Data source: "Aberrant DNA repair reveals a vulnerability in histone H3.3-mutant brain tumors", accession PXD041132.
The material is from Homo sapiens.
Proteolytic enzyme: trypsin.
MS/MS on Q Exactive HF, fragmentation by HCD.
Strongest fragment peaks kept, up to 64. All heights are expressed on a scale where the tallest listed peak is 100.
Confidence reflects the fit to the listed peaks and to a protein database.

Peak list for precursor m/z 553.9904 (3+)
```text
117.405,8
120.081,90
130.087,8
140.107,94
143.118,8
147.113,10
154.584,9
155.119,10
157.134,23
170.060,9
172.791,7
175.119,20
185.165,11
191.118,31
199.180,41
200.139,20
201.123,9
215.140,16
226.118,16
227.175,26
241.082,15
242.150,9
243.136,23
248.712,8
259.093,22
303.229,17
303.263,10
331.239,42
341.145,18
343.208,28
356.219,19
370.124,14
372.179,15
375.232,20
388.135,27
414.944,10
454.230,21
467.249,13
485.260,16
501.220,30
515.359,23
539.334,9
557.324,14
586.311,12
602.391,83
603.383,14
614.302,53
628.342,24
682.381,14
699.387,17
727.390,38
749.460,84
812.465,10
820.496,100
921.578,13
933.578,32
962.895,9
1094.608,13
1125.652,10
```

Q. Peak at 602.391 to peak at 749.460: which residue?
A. Gap 147.069: phenylalanine (F), residue mass 147.068.

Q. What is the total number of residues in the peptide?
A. 13 residues.

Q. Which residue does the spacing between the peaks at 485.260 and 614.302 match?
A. The match is glutamate (E): gap 129.042, residue mass 129.043.

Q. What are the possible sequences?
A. LLEEEIIAFSK(+56.03)K(+56.03)K
P(correct): 0.90
Other contenders: nothing close

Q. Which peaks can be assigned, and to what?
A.
- 120.081: imm F
- 130.087: y1-NH3+
- 147.113: y1+
- 199.180: a2+
- 215.140: internal LE-CO
- 227.175: b2+
- 241.082: internal EE-H2O
- 243.136: internal LE
- 259.093: internal EE
- 331.239: y2+
- 356.219: b3+
- 370.124: internal EEE-H2O
- 372.179: internal LEE
- 375.232: y5++
- 388.135: internal EEE
- 467.249: b4-H2O+
- 485.260: b4+
- 501.220: internal LEEE
- 515.359: y3+
- 586.311: a5+
- 602.391: y4+
- 614.302: b5+
- 727.390: b6+
- 749.460: y5+
- 820.496: y6+
- 933.578: y7+

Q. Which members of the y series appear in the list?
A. y1, y2, y3, y4, y5, y6 and y7.